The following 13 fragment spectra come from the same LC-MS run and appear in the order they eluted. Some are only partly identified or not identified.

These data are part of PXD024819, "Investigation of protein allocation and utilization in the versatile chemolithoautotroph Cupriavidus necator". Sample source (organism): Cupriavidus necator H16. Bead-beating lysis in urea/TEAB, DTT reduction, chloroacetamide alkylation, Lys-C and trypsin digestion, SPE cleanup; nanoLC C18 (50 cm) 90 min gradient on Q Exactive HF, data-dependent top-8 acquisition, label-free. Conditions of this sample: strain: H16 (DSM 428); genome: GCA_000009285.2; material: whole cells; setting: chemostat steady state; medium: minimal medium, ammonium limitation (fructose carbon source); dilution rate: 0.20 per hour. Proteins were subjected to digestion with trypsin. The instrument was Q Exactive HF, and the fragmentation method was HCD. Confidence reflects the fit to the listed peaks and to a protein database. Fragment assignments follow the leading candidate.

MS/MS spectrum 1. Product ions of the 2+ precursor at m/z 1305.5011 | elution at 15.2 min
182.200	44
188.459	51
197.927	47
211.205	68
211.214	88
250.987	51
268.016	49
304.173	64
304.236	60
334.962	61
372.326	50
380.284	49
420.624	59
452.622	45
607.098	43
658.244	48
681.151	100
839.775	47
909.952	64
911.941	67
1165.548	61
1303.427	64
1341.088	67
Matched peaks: no assignments
Top hit: no confident match

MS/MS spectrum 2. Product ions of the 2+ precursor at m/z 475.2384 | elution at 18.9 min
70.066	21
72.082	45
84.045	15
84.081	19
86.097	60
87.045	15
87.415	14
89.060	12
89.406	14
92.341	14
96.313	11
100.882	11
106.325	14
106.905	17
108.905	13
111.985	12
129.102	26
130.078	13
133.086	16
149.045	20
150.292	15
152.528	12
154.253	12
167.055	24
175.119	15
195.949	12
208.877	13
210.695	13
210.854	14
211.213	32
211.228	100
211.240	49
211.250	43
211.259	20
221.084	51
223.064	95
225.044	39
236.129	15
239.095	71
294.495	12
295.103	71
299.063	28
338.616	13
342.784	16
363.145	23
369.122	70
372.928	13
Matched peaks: no assignments
Top hit: none found

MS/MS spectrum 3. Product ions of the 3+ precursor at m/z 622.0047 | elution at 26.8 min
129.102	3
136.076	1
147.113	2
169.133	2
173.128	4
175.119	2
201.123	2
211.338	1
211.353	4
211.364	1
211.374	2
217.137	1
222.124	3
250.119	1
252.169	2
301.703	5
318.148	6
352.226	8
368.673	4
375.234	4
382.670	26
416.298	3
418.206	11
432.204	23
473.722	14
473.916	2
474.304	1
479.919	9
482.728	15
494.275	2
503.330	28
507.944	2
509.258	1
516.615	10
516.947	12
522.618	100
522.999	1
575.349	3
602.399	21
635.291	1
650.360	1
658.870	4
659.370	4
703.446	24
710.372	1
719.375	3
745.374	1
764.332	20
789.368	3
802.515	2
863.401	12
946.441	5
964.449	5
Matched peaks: no assignments
Top hit: unknown

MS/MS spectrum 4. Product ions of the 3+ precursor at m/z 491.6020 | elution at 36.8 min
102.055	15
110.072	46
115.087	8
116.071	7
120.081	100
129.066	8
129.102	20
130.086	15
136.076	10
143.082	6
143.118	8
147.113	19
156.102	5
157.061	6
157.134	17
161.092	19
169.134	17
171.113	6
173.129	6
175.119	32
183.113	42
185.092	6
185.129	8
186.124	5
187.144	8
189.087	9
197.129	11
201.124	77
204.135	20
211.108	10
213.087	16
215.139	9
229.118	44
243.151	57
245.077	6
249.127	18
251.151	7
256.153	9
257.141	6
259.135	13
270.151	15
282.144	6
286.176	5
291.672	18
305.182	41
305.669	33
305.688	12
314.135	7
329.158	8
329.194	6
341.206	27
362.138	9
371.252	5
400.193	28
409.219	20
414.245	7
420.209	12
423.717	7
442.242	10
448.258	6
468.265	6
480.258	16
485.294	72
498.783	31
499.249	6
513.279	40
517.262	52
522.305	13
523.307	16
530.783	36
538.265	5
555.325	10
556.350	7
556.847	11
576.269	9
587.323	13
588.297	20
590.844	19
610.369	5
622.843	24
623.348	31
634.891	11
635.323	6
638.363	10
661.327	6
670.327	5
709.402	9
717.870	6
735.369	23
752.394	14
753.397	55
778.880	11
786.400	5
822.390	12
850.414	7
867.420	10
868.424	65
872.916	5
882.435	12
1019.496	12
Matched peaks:
a2	201.124
y4	485.294
y4^2	243.151
b2	229.118
y9^2	530.783
y1	175.119
y9-64^2	498.783
y11^2 isotope	623.348
y11^2	622.843
y11-64^2	590.844
y8^2	480.258
a1	102.055
y10^2	587.323
b2-18	211.108
y10-64^2	555.325
internal M(ox)VD	362.138
y7^2	423.717
y8-64^2	448.258
b3-18	282.144
y4-17	468.265
internal ALT	286.176
Top hit: EVALTLM(ox)VDPGRR (95%)
Matched intensity: 30%; Cleavages seen: 7 of 12; Source protein: Outer membrane protein assembly factor BamA (bamA, Q0KA24)

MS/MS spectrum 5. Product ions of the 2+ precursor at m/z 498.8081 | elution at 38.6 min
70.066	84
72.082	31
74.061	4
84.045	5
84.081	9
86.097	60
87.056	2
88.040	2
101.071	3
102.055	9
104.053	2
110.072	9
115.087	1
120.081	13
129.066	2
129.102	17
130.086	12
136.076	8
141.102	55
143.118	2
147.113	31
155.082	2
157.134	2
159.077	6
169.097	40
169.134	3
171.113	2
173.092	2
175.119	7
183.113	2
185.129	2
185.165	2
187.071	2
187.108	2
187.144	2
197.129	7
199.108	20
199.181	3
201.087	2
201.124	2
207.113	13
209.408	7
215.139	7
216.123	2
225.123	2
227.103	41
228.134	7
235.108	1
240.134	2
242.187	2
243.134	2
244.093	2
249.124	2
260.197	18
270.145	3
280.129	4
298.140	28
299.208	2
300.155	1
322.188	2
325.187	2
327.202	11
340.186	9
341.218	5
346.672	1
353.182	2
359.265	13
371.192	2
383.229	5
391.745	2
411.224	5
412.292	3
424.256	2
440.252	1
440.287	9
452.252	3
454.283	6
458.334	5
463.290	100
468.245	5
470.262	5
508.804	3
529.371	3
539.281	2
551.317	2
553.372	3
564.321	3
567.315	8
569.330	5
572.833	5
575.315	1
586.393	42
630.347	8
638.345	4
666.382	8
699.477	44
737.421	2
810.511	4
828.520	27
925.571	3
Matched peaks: no assignments
Top hit: no reliable match

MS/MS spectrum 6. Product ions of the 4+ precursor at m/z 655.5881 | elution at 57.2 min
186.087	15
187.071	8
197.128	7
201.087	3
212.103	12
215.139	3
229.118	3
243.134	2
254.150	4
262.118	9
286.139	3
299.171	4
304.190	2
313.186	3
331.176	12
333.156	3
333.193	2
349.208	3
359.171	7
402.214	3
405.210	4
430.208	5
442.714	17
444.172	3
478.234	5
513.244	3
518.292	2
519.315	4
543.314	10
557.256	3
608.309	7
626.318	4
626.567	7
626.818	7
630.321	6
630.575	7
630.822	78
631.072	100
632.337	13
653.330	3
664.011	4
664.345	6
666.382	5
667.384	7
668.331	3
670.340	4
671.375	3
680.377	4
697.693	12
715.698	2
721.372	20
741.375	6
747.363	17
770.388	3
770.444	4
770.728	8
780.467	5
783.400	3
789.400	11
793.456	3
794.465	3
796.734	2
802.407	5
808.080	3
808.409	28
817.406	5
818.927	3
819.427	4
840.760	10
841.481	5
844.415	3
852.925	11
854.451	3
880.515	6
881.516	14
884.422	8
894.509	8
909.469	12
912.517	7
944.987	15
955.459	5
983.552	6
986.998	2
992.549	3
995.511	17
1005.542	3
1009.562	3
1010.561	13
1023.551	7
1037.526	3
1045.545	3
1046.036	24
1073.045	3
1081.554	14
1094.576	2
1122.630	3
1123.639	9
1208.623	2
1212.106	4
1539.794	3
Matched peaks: no assignments
Top hit: unidentified

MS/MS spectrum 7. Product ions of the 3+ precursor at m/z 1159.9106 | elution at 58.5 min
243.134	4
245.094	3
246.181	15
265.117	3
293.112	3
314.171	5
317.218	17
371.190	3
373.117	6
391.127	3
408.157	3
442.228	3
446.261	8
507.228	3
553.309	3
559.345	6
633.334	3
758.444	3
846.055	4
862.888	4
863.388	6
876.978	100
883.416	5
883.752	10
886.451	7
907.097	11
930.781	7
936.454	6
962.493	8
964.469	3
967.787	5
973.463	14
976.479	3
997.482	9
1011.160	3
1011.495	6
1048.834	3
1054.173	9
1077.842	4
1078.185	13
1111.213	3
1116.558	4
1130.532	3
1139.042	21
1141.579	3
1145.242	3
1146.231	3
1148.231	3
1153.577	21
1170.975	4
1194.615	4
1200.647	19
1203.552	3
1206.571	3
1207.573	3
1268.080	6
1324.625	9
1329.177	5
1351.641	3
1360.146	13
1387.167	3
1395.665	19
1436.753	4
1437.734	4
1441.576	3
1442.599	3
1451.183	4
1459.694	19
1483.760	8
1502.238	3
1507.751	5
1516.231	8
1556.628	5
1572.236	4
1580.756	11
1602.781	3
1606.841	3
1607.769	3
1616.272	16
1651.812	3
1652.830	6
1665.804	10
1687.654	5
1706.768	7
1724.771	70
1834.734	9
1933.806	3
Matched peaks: no assignments
Top hit: unassigned

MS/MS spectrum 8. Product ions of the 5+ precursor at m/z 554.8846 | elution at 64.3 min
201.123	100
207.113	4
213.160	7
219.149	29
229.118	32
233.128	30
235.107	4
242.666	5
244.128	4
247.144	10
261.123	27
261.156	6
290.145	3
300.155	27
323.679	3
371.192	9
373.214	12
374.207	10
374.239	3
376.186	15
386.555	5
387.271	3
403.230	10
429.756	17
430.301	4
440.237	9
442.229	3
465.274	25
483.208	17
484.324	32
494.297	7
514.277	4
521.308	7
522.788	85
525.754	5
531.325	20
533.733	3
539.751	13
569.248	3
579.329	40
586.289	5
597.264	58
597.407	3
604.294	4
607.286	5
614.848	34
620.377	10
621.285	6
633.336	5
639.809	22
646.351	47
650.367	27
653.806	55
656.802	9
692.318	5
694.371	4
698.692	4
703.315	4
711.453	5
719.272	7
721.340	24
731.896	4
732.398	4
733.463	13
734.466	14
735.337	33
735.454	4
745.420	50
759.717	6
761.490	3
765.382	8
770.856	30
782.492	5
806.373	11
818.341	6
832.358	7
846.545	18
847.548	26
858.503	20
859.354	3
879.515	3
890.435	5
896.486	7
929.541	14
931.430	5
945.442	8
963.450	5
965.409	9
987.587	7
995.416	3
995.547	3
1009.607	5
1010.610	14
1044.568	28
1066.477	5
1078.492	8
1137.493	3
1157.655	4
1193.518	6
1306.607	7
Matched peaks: no assignments
Top hit: unknown
Some peaks fit a peptide that may have been co-isolated: VFELDFEANLPIVR, 3+, precursor 554.63. Ions: b2 247.144, b3 376.186, y3 387.271, y4 484.324, y5 597.407, b5 604.294, y6 711.453, y7 782.492

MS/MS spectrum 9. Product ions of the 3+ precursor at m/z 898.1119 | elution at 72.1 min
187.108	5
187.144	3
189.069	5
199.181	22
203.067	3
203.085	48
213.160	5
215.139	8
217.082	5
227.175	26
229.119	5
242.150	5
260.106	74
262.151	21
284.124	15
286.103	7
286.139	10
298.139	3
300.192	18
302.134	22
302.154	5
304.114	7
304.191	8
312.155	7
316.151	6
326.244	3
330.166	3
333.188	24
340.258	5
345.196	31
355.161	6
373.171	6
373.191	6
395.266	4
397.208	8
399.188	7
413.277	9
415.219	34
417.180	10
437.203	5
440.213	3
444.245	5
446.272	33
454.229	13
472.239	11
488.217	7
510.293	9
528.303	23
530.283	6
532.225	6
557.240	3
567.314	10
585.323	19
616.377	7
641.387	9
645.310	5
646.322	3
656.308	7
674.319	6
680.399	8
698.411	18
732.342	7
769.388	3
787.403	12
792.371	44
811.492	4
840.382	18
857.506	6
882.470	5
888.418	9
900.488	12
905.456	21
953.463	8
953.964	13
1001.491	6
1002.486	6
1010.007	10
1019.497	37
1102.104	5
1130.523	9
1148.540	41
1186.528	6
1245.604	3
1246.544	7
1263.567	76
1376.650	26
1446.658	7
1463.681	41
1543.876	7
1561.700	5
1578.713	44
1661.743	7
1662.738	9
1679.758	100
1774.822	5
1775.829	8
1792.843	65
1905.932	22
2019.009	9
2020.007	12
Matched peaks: no assignments
Top hit: no confident match

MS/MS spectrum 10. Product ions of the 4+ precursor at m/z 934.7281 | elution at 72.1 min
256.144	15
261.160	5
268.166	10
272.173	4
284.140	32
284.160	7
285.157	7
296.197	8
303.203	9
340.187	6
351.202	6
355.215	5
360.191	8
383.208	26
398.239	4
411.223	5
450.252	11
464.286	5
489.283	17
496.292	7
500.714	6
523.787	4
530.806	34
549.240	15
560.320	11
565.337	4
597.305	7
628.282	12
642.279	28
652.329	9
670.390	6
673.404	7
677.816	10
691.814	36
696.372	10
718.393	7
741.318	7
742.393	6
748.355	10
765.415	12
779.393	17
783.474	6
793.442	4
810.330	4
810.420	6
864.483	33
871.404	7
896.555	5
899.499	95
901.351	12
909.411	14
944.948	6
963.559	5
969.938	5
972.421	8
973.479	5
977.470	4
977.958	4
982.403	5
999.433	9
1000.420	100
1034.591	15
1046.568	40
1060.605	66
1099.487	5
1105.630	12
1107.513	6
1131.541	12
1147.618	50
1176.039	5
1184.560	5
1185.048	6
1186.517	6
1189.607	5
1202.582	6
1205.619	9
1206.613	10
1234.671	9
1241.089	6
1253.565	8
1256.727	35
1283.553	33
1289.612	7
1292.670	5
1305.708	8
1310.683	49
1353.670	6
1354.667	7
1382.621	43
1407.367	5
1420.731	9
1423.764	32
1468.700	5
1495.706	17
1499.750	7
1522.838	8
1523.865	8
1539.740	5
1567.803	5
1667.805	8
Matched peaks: no assignments
Top hit: unassigned

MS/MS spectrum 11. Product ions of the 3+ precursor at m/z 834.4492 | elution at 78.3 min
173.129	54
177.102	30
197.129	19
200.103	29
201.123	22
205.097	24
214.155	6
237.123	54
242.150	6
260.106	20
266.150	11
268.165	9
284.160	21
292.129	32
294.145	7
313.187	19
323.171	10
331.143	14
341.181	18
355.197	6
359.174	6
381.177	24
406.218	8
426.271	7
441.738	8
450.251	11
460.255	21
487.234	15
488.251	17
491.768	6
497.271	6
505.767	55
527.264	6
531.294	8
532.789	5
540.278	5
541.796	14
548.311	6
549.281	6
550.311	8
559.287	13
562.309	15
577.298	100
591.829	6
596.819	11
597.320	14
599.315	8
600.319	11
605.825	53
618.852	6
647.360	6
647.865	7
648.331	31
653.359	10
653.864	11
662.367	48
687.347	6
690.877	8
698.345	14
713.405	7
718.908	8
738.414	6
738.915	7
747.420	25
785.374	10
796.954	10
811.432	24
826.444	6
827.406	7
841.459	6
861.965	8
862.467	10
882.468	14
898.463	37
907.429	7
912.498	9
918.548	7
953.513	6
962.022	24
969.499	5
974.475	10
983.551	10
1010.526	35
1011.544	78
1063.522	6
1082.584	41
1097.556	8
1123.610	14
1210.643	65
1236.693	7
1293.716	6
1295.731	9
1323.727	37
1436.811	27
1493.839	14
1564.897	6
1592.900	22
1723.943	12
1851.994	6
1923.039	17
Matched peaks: no assignments
Top hit: unassigned

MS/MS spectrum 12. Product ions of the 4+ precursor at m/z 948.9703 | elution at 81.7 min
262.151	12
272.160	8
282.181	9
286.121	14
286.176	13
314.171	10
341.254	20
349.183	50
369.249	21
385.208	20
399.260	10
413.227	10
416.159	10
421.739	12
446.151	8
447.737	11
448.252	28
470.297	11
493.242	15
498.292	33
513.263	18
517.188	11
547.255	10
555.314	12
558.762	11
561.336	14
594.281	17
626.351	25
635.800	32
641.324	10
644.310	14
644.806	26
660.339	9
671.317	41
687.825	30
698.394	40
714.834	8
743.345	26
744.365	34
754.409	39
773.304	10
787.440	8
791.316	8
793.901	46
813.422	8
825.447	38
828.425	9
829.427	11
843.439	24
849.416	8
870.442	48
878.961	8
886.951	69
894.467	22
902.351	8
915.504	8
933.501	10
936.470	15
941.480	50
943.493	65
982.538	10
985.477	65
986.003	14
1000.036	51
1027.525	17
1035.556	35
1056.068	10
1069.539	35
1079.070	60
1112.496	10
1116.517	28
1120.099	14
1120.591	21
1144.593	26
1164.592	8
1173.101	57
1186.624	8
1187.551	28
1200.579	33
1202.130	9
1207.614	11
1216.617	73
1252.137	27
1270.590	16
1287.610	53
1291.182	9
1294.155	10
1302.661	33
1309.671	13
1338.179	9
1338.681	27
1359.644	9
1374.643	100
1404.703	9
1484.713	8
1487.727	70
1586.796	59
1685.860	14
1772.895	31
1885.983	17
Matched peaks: no assignments
Top hit: no peptide assigned

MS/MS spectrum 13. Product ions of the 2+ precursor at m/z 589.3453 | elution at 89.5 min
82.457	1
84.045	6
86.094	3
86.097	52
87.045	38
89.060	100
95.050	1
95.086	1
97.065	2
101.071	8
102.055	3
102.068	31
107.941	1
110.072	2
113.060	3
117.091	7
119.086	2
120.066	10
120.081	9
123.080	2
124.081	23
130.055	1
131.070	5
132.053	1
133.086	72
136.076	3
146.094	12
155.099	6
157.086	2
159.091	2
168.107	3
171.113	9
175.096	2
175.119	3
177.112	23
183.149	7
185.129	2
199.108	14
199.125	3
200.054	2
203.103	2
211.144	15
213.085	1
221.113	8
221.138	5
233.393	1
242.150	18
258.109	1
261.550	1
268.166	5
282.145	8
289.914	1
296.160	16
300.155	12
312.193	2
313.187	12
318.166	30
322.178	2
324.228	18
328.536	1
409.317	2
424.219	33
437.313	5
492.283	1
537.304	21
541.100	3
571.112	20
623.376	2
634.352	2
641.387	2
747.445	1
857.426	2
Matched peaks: no assignments
Top hit: unassigned